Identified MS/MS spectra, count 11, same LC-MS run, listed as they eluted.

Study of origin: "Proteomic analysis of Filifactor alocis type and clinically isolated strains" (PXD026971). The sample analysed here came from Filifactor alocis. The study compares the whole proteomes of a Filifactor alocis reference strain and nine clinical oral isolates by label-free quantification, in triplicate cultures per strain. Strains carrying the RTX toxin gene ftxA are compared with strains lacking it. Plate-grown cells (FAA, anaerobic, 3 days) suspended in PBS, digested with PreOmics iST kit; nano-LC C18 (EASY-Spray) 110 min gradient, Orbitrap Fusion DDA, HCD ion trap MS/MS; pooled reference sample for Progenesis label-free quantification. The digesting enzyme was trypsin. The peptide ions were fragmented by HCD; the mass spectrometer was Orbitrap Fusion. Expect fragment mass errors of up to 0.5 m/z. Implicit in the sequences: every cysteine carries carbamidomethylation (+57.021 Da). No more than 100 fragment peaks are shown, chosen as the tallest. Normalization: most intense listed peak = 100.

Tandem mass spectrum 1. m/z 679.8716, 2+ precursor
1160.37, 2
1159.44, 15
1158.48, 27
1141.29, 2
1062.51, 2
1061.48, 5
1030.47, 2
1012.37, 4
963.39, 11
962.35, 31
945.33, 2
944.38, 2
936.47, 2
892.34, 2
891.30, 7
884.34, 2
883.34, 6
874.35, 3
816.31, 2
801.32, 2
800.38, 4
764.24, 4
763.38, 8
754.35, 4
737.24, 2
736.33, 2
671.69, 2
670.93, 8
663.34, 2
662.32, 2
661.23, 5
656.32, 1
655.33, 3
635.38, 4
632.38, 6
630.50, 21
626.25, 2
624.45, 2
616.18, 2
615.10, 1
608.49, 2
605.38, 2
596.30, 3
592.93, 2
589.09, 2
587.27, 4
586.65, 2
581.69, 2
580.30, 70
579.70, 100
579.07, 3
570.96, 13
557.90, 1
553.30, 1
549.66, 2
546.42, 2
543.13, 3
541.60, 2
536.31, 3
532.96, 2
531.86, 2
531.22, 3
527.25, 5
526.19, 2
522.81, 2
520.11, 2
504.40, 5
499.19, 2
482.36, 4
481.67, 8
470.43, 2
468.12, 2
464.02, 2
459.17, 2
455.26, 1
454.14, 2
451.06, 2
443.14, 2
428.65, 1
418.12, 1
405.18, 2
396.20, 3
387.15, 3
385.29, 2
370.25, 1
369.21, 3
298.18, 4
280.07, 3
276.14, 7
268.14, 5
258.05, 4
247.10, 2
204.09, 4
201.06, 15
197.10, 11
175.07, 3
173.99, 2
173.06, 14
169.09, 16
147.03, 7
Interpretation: VTPVAQMKVEEK (prob. 99%)
Molecular formula: C59H103N15O19S | Calculated mass: 1357.7275 Da | Bonds covered: 11 of 11 | Measured neutral mass: 1357.729 Da
Ions assigned: 147.03 -> y1+; 276.14 -> y2+; 405.18 -> y3+; 504.40 -> y4+; 632.38 -> y5+; 763.38 -> y6+; 891.30 -> y7+; 962.35 -> y8+; 481.67 -> y8++; 1061.48 -> y9+; 1158.48 -> y10+; 579.70 -> y10++; 630.50 -> y11++; 201.06 -> b2+; 298.18 -> b3+; 596.30 -> b6+; 258.05 -> y2-H2O+; 387.15 -> y3-H2O+; 874.35 -> y7-NH3+; 944.38 -> y8-H2O+; 570.96 -> y10-H2O++; 280.07 -> b3-H2O+; 173.06 -> a2+; 369.21 -> a4+; 670.93 -> parent-H2O++; 764.24 -> y6+ isotope; 892.34 -> y7+ isotope; 963.39 -> y8+ isotope; 1062.51 -> y9+ isotope; 1159.44 -> y10+ isotope

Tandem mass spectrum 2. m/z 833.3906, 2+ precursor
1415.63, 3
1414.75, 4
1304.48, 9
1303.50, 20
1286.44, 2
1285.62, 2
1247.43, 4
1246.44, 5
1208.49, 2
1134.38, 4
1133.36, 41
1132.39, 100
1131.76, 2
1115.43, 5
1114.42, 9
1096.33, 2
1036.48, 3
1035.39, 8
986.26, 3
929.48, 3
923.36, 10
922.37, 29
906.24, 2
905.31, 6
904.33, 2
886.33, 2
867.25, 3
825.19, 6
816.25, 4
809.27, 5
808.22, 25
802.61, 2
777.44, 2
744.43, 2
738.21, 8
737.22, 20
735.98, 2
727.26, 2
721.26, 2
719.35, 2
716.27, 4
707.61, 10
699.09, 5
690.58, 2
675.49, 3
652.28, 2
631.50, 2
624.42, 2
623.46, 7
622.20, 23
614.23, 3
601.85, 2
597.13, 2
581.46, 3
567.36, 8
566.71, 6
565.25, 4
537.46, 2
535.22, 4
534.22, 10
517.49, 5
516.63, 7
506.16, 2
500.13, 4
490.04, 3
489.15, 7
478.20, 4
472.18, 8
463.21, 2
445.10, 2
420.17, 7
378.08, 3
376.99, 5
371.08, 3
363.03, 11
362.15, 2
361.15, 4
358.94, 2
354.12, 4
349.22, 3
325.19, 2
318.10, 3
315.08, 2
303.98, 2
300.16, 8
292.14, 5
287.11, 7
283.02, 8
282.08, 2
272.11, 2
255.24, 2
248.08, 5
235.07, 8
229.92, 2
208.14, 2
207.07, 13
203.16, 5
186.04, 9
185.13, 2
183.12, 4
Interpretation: AYQGNPINADGSTETK (prob. 99%)
Molecular formula: C69H108N20O28 | Calculated mass: 1664.7642 Da | Bonds covered: 13 of 15 | Measured neutral mass: 1664.767 Da
Ions assigned: 248.08 -> y2+; 376.99 -> y3+; 478.20 -> y4+; 565.25 -> y5+; 622.20 -> y6+; 737.22 -> y7+; 808.22 -> y8+; 922.37 -> y9+; 1035.39 -> y10+; 1132.39 -> y11+; 566.71 -> y11++; 1246.44 -> y12+; 1303.50 -> y13+; 652.28 -> y13++; 235.07 -> b2+; 363.03 -> b3+; 420.17 -> b4+; 534.22 -> b5+; 929.48 -> b9+; 904.33 -> y9-H2O+; 905.31 -> y9-NH3+; 1114.42 -> y11-H2O+; 1286.44 -> y13-NH3+; 614.23 -> b6-NH3+; 727.26 -> b7-NH3+; 207.07 -> a2+; 506.16 -> a5+; 535.22 -> b5+ isotope; 738.21 -> y7+ isotope; 809.27 -> y8+ isotope; 906.24 -> y9-NH3+ isotope; 923.36 -> y9+ isotope; 1036.48 -> y10+ isotope; 1133.36 -> y11+ isotope; 1247.43 -> y12+ isotope; 1304.48 -> y13+ isotope

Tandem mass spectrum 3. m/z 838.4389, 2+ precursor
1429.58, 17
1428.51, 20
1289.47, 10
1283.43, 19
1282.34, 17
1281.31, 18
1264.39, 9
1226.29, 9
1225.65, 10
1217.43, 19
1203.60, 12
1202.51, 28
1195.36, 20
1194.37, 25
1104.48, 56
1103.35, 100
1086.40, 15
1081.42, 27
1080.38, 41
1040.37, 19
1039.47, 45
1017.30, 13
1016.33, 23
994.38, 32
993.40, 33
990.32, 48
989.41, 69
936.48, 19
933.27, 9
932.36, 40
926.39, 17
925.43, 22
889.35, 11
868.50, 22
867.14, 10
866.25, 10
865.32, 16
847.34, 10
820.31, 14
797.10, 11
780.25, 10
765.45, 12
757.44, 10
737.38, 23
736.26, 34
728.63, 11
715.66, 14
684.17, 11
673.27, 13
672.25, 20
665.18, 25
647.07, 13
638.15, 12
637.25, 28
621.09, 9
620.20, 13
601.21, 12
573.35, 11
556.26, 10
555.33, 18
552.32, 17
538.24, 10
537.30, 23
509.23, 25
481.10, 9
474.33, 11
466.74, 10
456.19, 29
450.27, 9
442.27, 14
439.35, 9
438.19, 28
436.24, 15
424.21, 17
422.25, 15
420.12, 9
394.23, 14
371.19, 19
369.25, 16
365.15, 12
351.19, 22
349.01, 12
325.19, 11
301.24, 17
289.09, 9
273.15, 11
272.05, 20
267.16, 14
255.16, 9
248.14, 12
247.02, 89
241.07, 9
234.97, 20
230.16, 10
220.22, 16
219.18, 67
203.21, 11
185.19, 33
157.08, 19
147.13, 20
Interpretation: AITTSVNGPVVQASGM(ox)K (prob. 99%)
Molecular formula: C70H122N20O25S | Calculated mass: 1674.8611 Da | Bonds covered: 12 of 16 | Measured neutral mass: 1674.863 Da
Ions assigned: 147.13 -> y1+; 351.19 -> y3+; 438.19 -> y4+; 509.23 -> y5+; 637.25 -> y6+; 736.26 -> y7+; 932.36 -> y9+; 466.74 -> y9++; 989.41 -> y10+; 1103.35 -> y11+; 552.32 -> y11++; 1202.51 -> y12+; 1289.47 -> y13+; 185.19 -> b2+; 474.33 -> b5+; 573.35 -> b6+; 1039.47 -> b11+; 420.12 -> y4-H2O+; 620.20 -> y6-NH3+; 369.25 -> b4-H2O+; 456.19 -> b5-H2O+; 555.33 -> b6-H2O+; 157.08 -> a2+; 439.35 -> y4+ isotope; 638.15 -> y6+ isotope; 933.27 -> y9+ isotope; 990.32 -> y10+ isotope; 1040.37 -> b11+ isotope; 1104.48 -> y11+ isotope; 1203.60 -> y12+ isotope

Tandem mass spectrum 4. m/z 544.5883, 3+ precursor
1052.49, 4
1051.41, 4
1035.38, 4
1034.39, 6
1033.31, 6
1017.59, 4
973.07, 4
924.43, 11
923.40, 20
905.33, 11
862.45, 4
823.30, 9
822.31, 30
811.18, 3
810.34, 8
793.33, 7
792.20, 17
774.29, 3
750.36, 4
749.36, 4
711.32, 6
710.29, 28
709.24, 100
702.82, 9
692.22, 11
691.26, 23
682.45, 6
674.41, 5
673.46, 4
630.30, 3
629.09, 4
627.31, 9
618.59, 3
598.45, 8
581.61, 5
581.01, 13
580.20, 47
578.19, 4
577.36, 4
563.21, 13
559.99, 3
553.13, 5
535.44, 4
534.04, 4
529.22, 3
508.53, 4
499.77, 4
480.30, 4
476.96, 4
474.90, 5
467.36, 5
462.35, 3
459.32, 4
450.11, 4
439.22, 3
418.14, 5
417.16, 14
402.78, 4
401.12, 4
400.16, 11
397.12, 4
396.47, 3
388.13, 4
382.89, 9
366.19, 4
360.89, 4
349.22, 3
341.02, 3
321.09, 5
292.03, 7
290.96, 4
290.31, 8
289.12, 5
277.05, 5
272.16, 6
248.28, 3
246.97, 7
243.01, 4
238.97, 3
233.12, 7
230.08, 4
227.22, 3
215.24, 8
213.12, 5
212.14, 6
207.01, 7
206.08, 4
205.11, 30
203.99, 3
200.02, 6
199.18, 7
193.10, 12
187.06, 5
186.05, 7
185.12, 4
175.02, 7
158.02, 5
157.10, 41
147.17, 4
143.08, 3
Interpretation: TMGAGYQTLEYQNR (prob. 99%)
Molecular formula: C69H106N20O24S | Calculated mass: 1630.7410 Da | Bonds covered: 7 of 13 | Measured neutral mass: 1630.743 Da
Ions assigned: 175.02 -> y1+; 289.12 -> y2+; 417.16 -> y3+; 580.20 -> y4+; 822.31 -> y6+; 1051.41 -> y8+; 233.12 -> b2+; 810.34 -> b8+; 157.10 -> y1-H2O+; 627.31 -> y10-H2O++; 792.20 -> b8-H2O+; 905.33 -> b9-H2O+; 205.11 -> a2+; 400.16 -> y3-NH3+ or b5-H2O+; 563.21 -> b6-H2O+ or y4-NH3+; 709.24 -> y5+ or b7+; 923.40 -> y7+ or b9+; 581.01 -> y4+ isotope; 793.33 -> b8-H2O+ isotope; 811.18 -> b8+ isotope; 823.30 -> y6+ isotope

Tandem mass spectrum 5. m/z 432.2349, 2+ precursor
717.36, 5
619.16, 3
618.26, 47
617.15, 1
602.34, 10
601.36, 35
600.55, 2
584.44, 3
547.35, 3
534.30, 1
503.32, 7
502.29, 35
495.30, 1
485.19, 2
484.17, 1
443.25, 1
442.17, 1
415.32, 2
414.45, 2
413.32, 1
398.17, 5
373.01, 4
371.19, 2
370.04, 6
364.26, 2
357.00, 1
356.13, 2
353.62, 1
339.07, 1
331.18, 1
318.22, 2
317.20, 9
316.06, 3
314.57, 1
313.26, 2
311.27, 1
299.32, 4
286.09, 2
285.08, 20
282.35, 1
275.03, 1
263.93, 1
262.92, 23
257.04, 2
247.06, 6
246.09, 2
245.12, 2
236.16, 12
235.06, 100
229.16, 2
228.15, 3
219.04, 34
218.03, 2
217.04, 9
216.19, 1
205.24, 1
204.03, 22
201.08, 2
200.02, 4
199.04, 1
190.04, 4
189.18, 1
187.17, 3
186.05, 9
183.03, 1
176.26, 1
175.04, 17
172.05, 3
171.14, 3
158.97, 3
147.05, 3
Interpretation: DFVANIGK (prob. 99%)
Molecular formula: C39H62N10O12 | Calculated mass: 862.4549 Da | Bonds covered: 5 of 7 | Measured neutral mass: 862.455 Da
Ions assigned: 147.05 -> y1+; 204.03 -> y2+; 317.20 -> y3+; 502.29 -> y5+; 601.36 -> y6+; 262.92 -> b2+; 547.35 -> b5+; 717.36 -> b7+; 186.05 -> y2-H2O+; 235.06 -> a2+; 503.32 -> y5+ isotope; 602.34 -> y6+ isotope

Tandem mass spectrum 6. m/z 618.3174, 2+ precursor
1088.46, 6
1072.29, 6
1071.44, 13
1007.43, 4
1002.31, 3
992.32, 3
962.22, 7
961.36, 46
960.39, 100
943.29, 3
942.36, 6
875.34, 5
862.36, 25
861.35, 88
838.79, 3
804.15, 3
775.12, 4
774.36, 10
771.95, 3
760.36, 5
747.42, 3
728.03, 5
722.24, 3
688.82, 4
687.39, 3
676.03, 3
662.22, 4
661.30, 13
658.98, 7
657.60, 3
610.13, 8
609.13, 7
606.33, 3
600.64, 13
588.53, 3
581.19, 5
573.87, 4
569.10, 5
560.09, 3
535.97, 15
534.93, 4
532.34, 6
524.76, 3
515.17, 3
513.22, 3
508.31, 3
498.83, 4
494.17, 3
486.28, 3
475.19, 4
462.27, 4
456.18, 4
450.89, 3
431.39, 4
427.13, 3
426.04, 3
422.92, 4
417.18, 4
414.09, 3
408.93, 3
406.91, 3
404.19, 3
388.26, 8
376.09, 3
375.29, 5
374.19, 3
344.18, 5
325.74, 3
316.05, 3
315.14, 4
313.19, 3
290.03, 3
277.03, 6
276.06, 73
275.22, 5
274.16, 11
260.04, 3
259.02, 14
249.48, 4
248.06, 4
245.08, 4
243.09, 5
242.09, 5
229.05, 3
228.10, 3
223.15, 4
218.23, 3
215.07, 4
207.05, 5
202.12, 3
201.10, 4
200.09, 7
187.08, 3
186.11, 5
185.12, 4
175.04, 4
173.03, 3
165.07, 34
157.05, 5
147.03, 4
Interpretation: FQVSLEEEVR (prob. 99%)
Molecular formula: C54H86N14O19 | Calculated mass: 1234.6194 Da | Bonds covered: 8 of 9 | Measured neutral mass: 1234.620 Da
Ions assigned: 175.04 -> y1+; 274.16 -> y2+; 532.34 -> y4+; 661.30 -> y5+; 774.36 -> y6+; 861.35 -> y7+; 960.39 -> y8+; 1088.46 -> y9+; 276.06 -> b2+; 157.05 -> y1-H2O+; 515.17 -> y4-NH3+; 1071.44 -> y9-NH3+; 535.97 -> y9-H2O++; 259.02 -> b2-NH3+; 248.06 -> a2+; 610.13 -> parent-NH3++; 662.22 -> y5+ isotope; 862.36 -> y7+ isotope; 961.36 -> y8+ isotope; 1072.29 -> y9-NH3+ isotope

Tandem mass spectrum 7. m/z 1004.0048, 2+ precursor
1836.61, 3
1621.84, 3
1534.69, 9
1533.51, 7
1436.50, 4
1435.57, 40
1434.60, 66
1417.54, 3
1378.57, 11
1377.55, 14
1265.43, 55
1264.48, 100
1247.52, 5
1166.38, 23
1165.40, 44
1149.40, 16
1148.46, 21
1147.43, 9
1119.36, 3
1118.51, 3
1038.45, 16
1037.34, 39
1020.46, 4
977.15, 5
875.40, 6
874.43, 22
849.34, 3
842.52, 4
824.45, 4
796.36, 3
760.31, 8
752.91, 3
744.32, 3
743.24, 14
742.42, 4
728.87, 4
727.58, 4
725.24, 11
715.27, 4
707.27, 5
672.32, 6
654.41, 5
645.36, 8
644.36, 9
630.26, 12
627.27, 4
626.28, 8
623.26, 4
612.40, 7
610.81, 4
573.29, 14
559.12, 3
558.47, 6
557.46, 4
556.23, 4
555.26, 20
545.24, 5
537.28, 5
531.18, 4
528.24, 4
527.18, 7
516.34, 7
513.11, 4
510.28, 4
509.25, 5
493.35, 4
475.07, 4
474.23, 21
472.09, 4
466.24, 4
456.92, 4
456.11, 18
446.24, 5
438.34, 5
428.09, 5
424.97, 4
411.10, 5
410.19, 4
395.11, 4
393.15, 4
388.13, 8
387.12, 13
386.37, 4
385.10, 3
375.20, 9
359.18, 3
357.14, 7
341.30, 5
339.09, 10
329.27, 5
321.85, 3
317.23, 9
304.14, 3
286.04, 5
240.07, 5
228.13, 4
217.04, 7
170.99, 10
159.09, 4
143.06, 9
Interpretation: AVTDSVGIVQYNDEQAGIK (prob. 99%)
Molecular formula: C86H139N23O32 | Calculated mass: 2005.9956 Da | Bonds covered: 13 of 18 | Measured neutral mass: 2005.995 Da
Ions assigned: 317.23 -> y3+; 388.13 -> y4+; 516.34 -> y5+; 760.31 -> y7+; 874.43 -> y8+; 1037.34 -> y9+; 1165.40 -> y10+; 1264.48 -> y11+; 1377.55 -> y12+; 1434.60 -> y13+; 170.99 -> b2+; 387.12 -> b4+; 474.23 -> b5+; 573.29 -> b6+; 630.26 -> b7+; 743.24 -> b8+; 1147.43 -> y10-H2O+; 1148.46 -> y10-NH3+; 1417.54 -> y13-NH3+; 456.11 -> b5-H2O+; 555.26 -> b6-H2O+; 725.24 -> b8-H2O+; 824.45 -> b9-H2O+; 143.06 -> a2+; 359.18 -> a4+; 446.24 -> a5+; 545.24 -> a6+; 715.27 -> a8+; 456.92 -> b5-H2O+ isotope; 475.07 -> b5+ isotope; 556.23 -> b6-H2O+ isotope; 744.32 -> b8+ isotope; 875.40 -> y8+ isotope; 1038.45 -> y9+ isotope; 1149.40 -> y10-NH3+ isotope; 1166.38 -> y10+ isotope; 1265.43 -> y11+ isotope; 1378.57 -> y12+ isotope; 1435.57 -> y13+ isotope

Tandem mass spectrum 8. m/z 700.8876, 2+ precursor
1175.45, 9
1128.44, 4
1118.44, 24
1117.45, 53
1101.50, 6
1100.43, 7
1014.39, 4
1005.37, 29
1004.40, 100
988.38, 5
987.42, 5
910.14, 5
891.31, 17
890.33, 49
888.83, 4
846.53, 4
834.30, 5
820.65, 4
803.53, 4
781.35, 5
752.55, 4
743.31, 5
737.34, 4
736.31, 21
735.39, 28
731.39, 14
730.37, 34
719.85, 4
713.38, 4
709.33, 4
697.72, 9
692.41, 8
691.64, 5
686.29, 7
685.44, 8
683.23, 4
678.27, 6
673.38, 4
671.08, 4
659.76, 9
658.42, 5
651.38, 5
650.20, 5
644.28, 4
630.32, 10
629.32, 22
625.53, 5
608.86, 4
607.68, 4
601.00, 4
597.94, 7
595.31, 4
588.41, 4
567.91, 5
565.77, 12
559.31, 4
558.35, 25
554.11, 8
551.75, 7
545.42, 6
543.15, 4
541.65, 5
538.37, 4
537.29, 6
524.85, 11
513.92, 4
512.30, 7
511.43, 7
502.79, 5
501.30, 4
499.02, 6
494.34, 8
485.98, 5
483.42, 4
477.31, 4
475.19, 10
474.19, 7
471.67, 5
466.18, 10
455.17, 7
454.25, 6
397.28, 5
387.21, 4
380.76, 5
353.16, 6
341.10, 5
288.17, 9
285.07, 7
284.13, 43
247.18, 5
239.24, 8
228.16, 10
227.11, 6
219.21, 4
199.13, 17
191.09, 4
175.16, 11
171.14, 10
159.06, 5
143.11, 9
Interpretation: GLILNCTAGNVLR (prob. 99%)
Molecular formula: C59H105N19O18S | Calculated mass: 1399.7606 Da | Bonds covered: 11 of 12 | Measured neutral mass: 1399.761 Da
Ions assigned: 175.16 -> y1+; 288.17 -> y2+; 387.21 -> y3+; 501.30 -> y4+; 558.35 -> y5+; 629.32 -> y6+; 730.37 -> y7+; 890.33 -> y8+; 1004.40 -> y9+; 1117.45 -> y10+; 171.14 -> b2+; 284.13 -> b3+; 397.28 -> b4+; 1014.39 -> b10+; 713.38 -> y7-NH3+; 987.42 -> y9-NH3+; 494.34 -> b5-NH3+; 143.11 -> a2+; 630.32 -> y6+ isotope; 731.39 -> y7+ isotope; 891.31 -> y8+ isotope; 1005.37 -> y9+ isotope; 1118.44 -> y10+ isotope

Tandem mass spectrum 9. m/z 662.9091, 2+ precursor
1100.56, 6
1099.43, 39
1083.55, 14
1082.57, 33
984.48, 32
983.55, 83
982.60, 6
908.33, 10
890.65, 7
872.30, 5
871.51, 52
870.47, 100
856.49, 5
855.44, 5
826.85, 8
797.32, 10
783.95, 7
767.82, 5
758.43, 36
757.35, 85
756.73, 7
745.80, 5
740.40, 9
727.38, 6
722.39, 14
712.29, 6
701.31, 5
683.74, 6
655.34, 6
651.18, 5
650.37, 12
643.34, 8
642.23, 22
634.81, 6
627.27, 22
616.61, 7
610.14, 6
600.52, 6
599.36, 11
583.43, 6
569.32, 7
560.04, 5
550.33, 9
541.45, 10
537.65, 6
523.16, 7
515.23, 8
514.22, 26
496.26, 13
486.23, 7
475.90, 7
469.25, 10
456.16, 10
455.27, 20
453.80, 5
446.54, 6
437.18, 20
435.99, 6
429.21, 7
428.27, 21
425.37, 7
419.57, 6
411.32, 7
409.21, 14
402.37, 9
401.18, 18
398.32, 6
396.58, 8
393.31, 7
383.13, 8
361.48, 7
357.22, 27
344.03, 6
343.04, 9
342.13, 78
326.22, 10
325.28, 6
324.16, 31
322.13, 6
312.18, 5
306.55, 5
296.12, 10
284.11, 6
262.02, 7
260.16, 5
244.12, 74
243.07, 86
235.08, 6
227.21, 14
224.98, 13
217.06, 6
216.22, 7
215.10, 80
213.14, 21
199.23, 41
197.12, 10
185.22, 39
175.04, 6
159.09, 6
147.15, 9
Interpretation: EIVILDTIALPK (prob. 99%)
Molecular formula: C62H109N13O18 | Calculated mass: 1323.8014 Da | Bonds covered: 10 of 11 | Measured neutral mass: 1323.804 Da
Ions assigned: 147.15 -> y1+; 244.12 -> y2+; 357.22 -> y3+; 428.27 -> y4+; 541.45 -> y5+; 642.23 -> y6+; 757.35 -> y7+; 870.47 -> y8+; 983.55 -> y9+; 1082.57 -> y10+; 243.07 -> b2+; 342.13 -> b3+; 455.27 -> b4+; 740.40 -> y7-NH3+; 224.98 -> b2-H2O+; 324.16 -> b3-H2O+; 437.18 -> b4-H2O+; 550.33 -> b5-H2O+; 215.10 -> a2+; 655.34 -> a6+; 429.21 -> y4+ isotope; 643.34 -> y6+ isotope; 758.43 -> y7+ isotope; 871.51 -> y8+ isotope; 984.48 -> y9+ isotope; 1083.55 -> y10+ isotope

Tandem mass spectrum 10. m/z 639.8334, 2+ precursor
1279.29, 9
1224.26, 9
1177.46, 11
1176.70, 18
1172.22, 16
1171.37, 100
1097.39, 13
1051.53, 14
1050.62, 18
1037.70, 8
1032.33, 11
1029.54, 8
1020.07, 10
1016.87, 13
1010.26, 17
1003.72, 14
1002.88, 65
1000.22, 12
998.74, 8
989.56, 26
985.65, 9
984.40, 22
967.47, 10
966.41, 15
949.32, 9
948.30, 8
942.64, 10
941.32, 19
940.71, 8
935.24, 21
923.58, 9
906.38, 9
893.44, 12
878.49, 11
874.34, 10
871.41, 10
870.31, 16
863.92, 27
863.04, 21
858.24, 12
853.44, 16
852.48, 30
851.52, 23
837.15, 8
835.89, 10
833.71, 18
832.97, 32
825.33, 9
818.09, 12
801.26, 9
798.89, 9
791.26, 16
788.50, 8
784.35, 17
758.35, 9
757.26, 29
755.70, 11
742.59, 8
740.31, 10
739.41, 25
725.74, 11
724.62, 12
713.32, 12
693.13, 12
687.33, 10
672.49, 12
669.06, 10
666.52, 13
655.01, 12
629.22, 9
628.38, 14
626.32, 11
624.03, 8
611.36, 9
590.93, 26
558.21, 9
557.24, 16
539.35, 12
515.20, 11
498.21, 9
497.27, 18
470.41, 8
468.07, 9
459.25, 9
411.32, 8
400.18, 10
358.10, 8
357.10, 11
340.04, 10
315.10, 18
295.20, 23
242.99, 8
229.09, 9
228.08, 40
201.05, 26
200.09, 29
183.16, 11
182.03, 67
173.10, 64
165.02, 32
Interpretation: SIAQDLELNIY (prob. 99%)
Molecular formula: C57H91N13O20 | Calculated mass: 1277.6503 Da | Bonds covered: 7 of 10 | Measured neutral mass: 1277.652 Da
Ions assigned: 182.03 -> y1+; 295.20 -> y2+; 201.05 -> b2+; 400.18 -> b4+; 515.20 -> b5+; 757.26 -> b7+; 870.31 -> b8+; 984.40 -> b9+; 165.02 -> y1-NH3+; 966.41 -> b9-H2O+; 173.10 -> a2+; 758.35 -> b7+ isotope; 871.41 -> b8+ isotope; 967.47 -> b9-H2O+ isotope

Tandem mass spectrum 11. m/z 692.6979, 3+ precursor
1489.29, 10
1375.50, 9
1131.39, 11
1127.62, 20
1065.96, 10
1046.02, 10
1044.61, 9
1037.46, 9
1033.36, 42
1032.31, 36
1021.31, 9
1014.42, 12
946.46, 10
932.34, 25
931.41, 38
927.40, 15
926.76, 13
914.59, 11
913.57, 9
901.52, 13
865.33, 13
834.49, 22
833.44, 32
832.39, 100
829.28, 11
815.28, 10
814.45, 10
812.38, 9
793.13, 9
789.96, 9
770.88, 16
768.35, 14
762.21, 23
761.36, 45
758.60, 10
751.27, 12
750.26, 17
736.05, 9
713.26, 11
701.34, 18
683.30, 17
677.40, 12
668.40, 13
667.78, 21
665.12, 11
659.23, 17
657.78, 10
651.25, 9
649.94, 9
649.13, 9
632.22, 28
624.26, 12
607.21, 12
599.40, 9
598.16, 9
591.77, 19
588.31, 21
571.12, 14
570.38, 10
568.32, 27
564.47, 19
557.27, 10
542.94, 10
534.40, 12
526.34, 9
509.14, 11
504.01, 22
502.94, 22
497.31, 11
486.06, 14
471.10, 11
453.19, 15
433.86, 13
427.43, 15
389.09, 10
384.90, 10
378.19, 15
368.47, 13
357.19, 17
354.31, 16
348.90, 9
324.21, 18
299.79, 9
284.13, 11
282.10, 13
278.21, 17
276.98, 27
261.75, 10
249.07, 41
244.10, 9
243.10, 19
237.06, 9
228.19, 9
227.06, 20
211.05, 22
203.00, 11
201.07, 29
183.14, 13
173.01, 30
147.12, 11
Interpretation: IYTPLIEDVTVAEENLEK (prob. 99%)
Molecular formula: C93H150N20O33 | Calculated mass: 2075.0674 Da | Bonds covered: 12 of 17 | Measured neutral mass: 2075.072 Da
Ions assigned: 147.12 -> y1+; 389.09 -> y3+; 632.22 -> y5+; 761.36 -> y6+; 832.39 -> y7+; 931.41 -> y8+; 1032.31 -> y9+; 1131.39 -> y10+; 1375.50 -> y12+; 276.98 -> b2+; 378.19 -> b3+; 588.31 -> b5+; 701.34 -> b6+; 1044.61 -> b9+; 683.30 -> b6-H2O+; 812.38 -> b7-H2O+; 927.40 -> b8-H2O+; 249.07 -> a2+; 762.21 -> y6+ isotope; 833.44 -> y7+ isotope; 932.34 -> y8+ isotope